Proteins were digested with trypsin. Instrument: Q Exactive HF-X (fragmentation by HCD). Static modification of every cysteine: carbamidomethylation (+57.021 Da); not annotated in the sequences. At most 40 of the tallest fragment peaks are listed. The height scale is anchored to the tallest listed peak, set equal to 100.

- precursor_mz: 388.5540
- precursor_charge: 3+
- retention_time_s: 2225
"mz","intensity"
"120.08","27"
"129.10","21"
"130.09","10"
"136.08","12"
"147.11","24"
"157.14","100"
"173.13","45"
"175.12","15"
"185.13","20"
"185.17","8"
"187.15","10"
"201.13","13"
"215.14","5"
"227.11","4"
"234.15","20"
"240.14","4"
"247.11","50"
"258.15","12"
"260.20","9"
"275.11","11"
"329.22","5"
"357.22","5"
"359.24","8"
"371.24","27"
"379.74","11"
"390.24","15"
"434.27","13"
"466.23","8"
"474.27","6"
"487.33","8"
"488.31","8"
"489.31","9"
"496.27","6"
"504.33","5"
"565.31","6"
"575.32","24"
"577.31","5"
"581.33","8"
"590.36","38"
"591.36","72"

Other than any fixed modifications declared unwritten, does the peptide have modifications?
No modifications to list.

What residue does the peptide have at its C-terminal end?
K, lysine.

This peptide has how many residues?
Number of residues: 10.

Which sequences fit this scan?
EKPEVFSSIK
Reliability: 99%
Other contenders: none close

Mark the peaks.
120.08 F immonium
129.10 y(1)-H2O
130.09 y(1)-NH3
147.11 y(1)
240.14 b(2)-H2O
258.15 b(2)
260.20 y(2)
329.22 y(3)-H2O
434.27 y(4)
466.23 b(4)-H2O
565.31 b(5)-H2O
581.33 y(5)

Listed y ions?
y1, y2, y4 and y5.

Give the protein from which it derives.
Acyl-CoA synthetase (RAK27_14900, A0AAW9JZ88, Carnobacterium maltaromaticum), residues 270 to 279.